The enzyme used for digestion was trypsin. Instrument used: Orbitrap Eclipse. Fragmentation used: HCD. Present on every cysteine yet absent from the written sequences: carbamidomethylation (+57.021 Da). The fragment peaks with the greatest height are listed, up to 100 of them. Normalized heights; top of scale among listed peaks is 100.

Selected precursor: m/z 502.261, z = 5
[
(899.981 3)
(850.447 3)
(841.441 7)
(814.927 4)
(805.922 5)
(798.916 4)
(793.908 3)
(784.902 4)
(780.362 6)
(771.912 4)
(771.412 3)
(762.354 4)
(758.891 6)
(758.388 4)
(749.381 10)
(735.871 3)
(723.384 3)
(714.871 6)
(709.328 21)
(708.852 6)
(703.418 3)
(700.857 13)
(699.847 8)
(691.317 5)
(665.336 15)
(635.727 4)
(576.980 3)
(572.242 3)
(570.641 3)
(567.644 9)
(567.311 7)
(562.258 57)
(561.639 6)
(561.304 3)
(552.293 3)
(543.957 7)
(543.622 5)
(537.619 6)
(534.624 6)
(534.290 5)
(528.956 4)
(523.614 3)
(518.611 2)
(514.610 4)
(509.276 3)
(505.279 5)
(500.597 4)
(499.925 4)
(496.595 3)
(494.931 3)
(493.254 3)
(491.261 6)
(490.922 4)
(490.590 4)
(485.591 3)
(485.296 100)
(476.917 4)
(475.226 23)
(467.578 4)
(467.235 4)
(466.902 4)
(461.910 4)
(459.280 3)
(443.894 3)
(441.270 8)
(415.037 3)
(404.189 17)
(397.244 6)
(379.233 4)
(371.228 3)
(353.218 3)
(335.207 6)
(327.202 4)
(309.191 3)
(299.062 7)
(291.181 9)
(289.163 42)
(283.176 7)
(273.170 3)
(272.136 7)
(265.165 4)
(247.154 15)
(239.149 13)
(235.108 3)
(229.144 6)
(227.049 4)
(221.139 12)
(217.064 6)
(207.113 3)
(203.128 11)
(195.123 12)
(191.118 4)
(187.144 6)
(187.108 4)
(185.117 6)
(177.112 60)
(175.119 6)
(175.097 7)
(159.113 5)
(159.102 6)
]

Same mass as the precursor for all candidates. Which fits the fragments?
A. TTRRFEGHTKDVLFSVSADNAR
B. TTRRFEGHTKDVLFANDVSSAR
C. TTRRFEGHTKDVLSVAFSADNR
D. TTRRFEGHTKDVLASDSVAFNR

Select C (TTRRFEGHTKDVLSVAFSADNR).

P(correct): 99%
Assigned peaks: 562.258 -> y5 | 289.163 -> y2 | 475.226 -> y4 | 709.328 -> y6 | 404.189 -> y3 | 665.336 -> b11(2+) | 272.136 -> y2-NH3 | 543.957 -> b14(3+) M+1 | 714.871 -> b12(2+) | 780.362 -> y7 | 175.119 -> y1 | 805.922 -> b14-H2O(2+) | 543.622 -> b14(3+) | 691.317 -> y6-H2O | 762.354 -> y7-H2O | 514.610 -> b13(3+) | 814.927 -> b14(2+) | 476.917 -> b12(3+) | 771.912 -> b13(2+) M+1 | 443.894 -> b11(3+) | 771.412 -> b13(2+) | 493.254 -> b8(2+) | 371.228 -> int. LSVA | 899.981 -> b16(2+)